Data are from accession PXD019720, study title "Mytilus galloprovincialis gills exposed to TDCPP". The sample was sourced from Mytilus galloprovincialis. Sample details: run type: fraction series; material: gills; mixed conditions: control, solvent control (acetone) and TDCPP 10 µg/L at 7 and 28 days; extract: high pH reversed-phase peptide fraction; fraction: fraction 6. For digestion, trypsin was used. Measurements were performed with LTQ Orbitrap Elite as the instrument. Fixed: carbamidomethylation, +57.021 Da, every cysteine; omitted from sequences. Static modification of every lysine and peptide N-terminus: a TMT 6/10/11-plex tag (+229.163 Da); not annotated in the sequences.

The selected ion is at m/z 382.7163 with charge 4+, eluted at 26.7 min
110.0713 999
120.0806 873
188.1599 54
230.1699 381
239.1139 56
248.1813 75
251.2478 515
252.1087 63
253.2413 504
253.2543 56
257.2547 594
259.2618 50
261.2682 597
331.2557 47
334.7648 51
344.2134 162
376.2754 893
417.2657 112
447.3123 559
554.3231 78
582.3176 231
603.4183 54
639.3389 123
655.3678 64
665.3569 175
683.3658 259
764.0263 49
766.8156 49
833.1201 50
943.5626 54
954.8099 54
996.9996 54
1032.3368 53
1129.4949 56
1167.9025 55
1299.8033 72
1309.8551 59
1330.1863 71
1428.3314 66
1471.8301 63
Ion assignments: 376.2754 = y1 +K; 447.3123 = y2 +A; 344.2134 = b1 +N; 582.3176 = b3 +TH; 683.3658 = b4 +T; 665.3569 = b4-H2O; 417.2657 = a2; 554.3231 = a3; 655.3678 = a4; 239.1139 = internal TH; 252.1087 = internal HN; 110.0713 = imm. H; 120.0806 = imm. F; 230.1699 = tag ion
Matches:
* NTHTHNFAK	0.99
Molecular formula: C62[13C]8H108N18[15N]2O18; Calculated mass: 1526.8360 Da; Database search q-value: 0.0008; Protein match: Peptidase M3A/M3B catalytic domain-containing protein (MGAL_10B067215, A0A8B6FN77); Location: 17-25; Protein's organism: Mytilus galloprovincialis; Observed mass: 1526.836 Da; Order not fixed by the main ion series: T2-H3, H5-F7